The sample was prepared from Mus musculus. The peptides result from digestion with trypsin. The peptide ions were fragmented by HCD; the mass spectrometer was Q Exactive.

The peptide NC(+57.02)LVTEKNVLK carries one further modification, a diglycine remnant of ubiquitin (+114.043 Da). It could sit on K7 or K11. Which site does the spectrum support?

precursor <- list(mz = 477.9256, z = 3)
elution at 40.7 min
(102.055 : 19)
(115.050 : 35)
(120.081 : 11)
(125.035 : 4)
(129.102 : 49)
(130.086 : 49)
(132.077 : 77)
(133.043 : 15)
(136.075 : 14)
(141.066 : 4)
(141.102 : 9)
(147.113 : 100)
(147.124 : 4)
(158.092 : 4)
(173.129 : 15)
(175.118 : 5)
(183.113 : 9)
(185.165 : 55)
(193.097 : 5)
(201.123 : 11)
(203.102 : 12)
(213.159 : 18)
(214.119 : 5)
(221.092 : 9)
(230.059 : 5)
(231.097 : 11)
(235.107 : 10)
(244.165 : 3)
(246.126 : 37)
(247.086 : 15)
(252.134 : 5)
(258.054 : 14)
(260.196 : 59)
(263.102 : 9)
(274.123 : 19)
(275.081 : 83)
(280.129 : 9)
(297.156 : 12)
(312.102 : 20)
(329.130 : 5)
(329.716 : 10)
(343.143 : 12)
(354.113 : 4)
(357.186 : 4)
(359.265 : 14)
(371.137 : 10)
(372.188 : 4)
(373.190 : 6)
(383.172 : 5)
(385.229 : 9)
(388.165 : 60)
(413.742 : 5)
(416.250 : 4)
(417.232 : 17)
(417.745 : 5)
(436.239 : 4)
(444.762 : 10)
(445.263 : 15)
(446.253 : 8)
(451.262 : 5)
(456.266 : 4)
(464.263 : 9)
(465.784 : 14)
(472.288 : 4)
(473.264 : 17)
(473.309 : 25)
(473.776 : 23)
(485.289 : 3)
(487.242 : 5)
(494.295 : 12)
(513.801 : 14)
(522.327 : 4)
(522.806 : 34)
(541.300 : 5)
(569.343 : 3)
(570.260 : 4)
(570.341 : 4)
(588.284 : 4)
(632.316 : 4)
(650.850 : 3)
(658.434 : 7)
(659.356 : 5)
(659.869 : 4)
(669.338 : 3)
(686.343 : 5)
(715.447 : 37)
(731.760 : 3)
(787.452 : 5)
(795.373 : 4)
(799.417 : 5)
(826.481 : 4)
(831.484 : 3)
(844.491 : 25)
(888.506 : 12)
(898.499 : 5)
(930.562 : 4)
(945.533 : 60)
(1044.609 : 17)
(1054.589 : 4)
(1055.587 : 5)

Compatible with y1 at 147.113, y2 at 260.196 and y3 at 359.265: K7. Not compatible: K11. K7 is the site: NC(+57.02)LVTEK(+114.04)NVLK.

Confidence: 0.99
What each peak is:
  147.11 y1
  260.20 y2
  359.27 y3
  473.31 y4
  715.45 y5
  844.49 y6
  945.53 y7
  473.26 y7++
  1044.61 y8
  522.81 y8++
  659.36 y10++
  275.08 b2
  388.17 b3
  487.24 b4
  588.28 b5
  129.10 y1-H2O
  130.09 y1-NH3
  826.48 y6-H2O
  413.74 y6-H2O++
  464.26 y7-H2O++
  513.80 y8-H2O++
  570.34 y9-H2O++
  650.85 y10-NH3++
  258.05 b2-NH3
  371.14 b3-NH3
  570.26 b5-H2O
  247.09 a2
  173.13 internal VT-CO
  183.11 internal VT-H2O
  185.17 internal LV-CO
  201.12 internal VT
  203.10 internal TE-CO
  213.16 internal LV
  214.12 internal NV
  231.10 internal TE
  246.13 internal C(+57.02)L-CO
  274.12 internal C(+57.02)L
  357.19 internal K(+114.04)N
  372.19 internal EK(+114.04)
  373.19 internal C(+57.02)LV
  569.34 internal K(+114.04)NVL
  102.06 immonium E
  133.04 immonium C(cam)